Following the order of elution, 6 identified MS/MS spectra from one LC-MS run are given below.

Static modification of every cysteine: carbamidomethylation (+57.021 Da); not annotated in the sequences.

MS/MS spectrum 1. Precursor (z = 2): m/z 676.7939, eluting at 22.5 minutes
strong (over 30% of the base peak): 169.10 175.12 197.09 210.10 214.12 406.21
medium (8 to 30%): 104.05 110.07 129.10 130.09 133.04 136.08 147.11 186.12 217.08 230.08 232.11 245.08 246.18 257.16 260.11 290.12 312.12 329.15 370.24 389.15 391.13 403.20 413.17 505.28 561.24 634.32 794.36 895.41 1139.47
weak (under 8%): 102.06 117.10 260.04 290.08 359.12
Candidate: VNDETCEVCVK [99%]
Peak annotations: 147.11 y1 | 246.18 y2 | 406.21 y3 | 505.28 y4 | 634.32 y5 | 794.36 y6 | 895.41 y7 | 1139.47 y9 | 214.12 b2 | 329.15 b3 | 129.10 y1-H2O | 130.09 y1-NH3 | 561.24 y9-H2O 2+ | 197.09 b2-NH3 | 312.12 b3-NH3 | 186.12 a2 | 217.08 internal DE-CO | 230.08 internal ND | 232.11 internal VC-CO | 245.08 internal DE | 260.11 internal VC | 290.08 internal CE | 359.12 internal NDE | 389.15 internal CEV | 391.13 internal ETC | 102.06 imm(E) | 133.04 imm(C(cam))

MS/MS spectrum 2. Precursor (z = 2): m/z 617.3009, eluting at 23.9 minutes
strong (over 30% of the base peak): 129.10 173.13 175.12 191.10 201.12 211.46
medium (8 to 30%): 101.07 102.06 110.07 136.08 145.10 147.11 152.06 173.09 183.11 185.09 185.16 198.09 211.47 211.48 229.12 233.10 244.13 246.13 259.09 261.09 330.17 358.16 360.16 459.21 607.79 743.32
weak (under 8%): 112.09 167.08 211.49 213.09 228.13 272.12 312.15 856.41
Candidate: TVEEVQAGSAATA [90%]
Peak annotations: 191.10 y2 | 201.12 b2 | 330.17 b3 | 459.21 b4 | 173.09 y2-H2O | 244.13 y3-H2O | 183.11 b2-H2O | 312.15 b3-H2O | 173.13 a2 | 358.16 internal VEE | 101.07 imm(Q) | 102.06 imm(E)

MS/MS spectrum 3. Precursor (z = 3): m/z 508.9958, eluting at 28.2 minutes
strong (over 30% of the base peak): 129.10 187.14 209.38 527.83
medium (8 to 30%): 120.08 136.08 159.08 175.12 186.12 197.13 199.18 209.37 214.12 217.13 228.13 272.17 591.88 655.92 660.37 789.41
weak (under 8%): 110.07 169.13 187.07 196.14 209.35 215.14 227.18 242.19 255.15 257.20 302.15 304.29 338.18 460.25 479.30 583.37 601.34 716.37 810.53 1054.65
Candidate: TLKKPFGVLIRPR [99%]
Peak annotations: 175.12 y1 | 272.17 y2 | 810.53 y7 | 479.30 y8 2+ | 1054.65 y9 | 527.83 y9 2+ | 591.88 y10 2+ | 655.92 y11 2+ | 215.14 b2 | 255.15 y2-NH3 | 583.37 y10-NH3 2+ | 197.13 b2-H2O | 187.14 a2 | 302.15 internal PFG | 120.08 imm(F)

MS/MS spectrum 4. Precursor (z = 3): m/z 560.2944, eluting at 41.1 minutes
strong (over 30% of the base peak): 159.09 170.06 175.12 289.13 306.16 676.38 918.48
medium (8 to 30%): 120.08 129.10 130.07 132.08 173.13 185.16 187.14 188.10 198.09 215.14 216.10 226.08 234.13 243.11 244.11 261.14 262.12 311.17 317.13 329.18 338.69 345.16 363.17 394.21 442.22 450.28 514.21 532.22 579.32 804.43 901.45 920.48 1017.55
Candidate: WFNTLVNQPEFKR [99%]
Peak annotations: 175.12 y1 | 450.28 y3 | 579.32 y4 | 676.38 y5 | 338.69 y5 2+ | 804.43 y6 | 918.48 y7 | 1017.55 y8 | 394.21 y6-NH3 2+ | 901.45 y7-NH3 | 532.22 b4-NH3 | 306.16 a2 | 187.14 internal TL-CO | 188.10 internal NT-CO | 198.09 internal NT-H2O | 215.14 internal TL | 216.10 internal NT | 243.11 internal NQ | 262.12 internal FN | 311.17 internal NTL-H2O | 329.18 internal NTL | 345.16 internal FNT-H2O | 363.17 internal FNT | 120.08 imm(F) | 159.09 imm(W)

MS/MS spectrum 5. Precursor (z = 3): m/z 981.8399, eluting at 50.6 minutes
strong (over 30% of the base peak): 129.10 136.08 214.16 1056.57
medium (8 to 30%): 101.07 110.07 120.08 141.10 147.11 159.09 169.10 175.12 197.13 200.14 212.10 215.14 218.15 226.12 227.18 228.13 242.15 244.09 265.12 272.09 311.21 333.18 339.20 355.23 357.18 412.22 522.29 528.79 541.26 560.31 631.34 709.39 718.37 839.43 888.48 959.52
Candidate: QILTTTSPSLNELSSDSLPAGLSANIDAK [90%]
Peak annotations: 147.11 y1 | 218.15 y2 | 333.18 y3 | 560.31 y5 | 631.34 y6 | 718.37 y7 | 888.48 y9 | 959.52 y10 | 1056.57 y11 | 528.79 y11 2+ | 242.15 b2 | 355.23 b3 | 129.10 y1-H2O | 200.14 y2-H2O | 101.07 a1 | 214.16 a2 | 141.10 internal PA-CO | 169.10 internal PA | 197.13 internal LT-H2O | 215.14 internal LT | 226.12 internal PAG | 227.18 internal IL | 228.13 internal LN | 244.09 internal NE | 339.20 internal LPAG | 357.18 internal LNE | 412.22 internal PSLN | 541.26 internal PSLNE

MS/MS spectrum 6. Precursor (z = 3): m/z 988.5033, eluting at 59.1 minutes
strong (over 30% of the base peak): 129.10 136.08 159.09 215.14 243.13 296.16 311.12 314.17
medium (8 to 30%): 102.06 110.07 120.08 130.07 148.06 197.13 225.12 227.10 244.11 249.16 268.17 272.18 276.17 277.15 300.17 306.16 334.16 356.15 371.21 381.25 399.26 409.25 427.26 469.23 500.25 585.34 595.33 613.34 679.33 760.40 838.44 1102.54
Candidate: EIALWFKPEELVDYKLANHGWIYE [90%]
Peak annotations: 148.06 y1 | 311.12 y2 | 243.13 b2 | 314.17 b3 | 427.26 b4 | 613.34 b5 | 760.40 b6 | 225.12 b2-H2O | 296.16 b3-H2O | 409.25 b4-H2O | 595.33 b5-H2O | 102.06 a1 | 215.14 a2 | 399.26 a4 | 585.34 a5 | 227.10 internal PE | 244.11 internal GW | 249.16 internal IY-CO | 272.18 internal LW-CO | 276.17 internal FK | 277.15 internal IY | 300.17 internal LW | 306.16 internal WF-CO | 334.16 internal WF | 356.15 internal PEE | 371.21 internal ALW | 469.23 internal PEEL | 110.07 imm(H) | 120.08 imm(F) | 136.08 imm(Y) | 159.09 imm(W)

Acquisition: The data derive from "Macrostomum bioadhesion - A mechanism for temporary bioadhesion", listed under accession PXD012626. Species: Macrostomum lignano. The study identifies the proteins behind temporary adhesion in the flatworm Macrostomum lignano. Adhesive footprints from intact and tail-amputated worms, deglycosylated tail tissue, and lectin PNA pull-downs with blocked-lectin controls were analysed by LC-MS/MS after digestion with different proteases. Experimental condition: strain: DV1. Cleavage enzyme: trypsin. Precursors were fragmented using HCD; instrument: Q Exactive.